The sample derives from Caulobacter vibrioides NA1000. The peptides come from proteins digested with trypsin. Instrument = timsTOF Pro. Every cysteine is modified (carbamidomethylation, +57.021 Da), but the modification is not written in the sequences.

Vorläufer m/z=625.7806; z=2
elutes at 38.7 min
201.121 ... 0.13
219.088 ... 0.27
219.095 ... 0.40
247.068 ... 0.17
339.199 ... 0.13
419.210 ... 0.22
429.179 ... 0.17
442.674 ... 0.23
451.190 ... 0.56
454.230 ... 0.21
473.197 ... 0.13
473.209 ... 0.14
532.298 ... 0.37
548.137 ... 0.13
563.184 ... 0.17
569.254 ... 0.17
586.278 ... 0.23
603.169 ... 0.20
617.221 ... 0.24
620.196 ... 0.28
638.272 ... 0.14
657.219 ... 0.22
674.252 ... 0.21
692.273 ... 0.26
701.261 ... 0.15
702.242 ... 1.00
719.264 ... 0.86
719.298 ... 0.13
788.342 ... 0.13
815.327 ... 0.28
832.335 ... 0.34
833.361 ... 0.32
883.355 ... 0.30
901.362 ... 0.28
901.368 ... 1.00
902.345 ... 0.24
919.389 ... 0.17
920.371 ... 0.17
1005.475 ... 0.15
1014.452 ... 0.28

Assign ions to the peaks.
219.10 [y2], 419.21 [y4], 532.30 [y5], 563.18 [b5], 620.20 [b6], 719.26 [b7], 832.34 [b8], 919.39 [b9], 603.17 [b6-NH3], 701.26 [b7-H2O], 702.24 [b7-NH3], 815.33 [b8-NH3], 901.37 [b9-H2O], 902.35 [b9-NH3], 1014.45 [b10-H2O], 201.12 [int(IS)]

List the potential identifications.
DMNSDGVISLAE
Conf.: confident, 99%
Alternative assignments: none

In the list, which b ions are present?
b5, b6, b7, b8 and b9.